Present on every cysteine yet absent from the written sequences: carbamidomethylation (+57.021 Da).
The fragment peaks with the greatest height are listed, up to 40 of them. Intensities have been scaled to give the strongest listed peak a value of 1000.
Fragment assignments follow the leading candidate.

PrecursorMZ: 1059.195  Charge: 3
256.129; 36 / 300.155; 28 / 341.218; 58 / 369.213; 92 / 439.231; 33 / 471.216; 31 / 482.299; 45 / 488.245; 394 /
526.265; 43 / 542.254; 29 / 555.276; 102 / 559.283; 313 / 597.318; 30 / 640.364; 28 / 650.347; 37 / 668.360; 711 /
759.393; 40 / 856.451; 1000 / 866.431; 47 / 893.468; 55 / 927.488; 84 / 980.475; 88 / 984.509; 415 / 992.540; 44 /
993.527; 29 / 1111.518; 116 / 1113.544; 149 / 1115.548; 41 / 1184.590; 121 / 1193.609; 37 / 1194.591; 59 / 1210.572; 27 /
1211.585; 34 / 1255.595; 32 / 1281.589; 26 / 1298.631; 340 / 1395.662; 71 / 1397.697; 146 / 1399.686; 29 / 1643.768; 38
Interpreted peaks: 488.25 y(4) | 559.28 y(5) +A | 759.39 y(7) +SI | 856.45 y(8) +P | 927.49 y(9) +A | 984.51 y(10) +G | 1113.54 y(11) +E | 1184.59 y(12) +A | 1298.63 y(13) +N | 1397.70 y(14) +V | 300.16 b(3) +LAD | 555.28 b(6) +PTG | 668.36 b(7) +L | 893.47 b(10) +PGA | 992.54 b(11) +V | 1193.61 b(13) +NS | 471.22 y(4)-NH3 | 542.25 y(5)-NH3 | 650.35 b(7)-H2O | 640.36 a(7) | 256.13 int PTG | 369.21 int PTGL | 439.23 int PGAVN | 526.27 int PGAVNS
Top hit: LADPTGLPGAVNSPTAANMVNAEGAPSIAPSER (prob. 99%)
PTMs: none | Calculated mass: 3174.5615 Da | Matched intensity: 85% | Bond coverage: 16 of 32 | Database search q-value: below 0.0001 | From protein: Calcium permease (SMACR_04124, A0A8S8ZGD2) | Residues: 57-89 | Measured neutral mass: 3174.563 Da | Stretches of unproven order: L1-D3, P4-G6, P8-A10, N12-S13, P14-M19, S27-I28, P30-R33

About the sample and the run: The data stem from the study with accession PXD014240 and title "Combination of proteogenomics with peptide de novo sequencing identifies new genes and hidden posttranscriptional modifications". The sample is from Sordaria macrospora. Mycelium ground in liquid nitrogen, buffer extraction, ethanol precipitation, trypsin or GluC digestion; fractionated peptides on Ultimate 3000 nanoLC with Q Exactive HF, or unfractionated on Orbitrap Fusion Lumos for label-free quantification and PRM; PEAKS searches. Sample details: strain: R19027 (wild type); genotype: wild type; genome: PRJNA391581; material: mycelium; time: 7 days; medium: BMM liquid medium; method: trypsin digestion, pH 8. Digested with trypsin.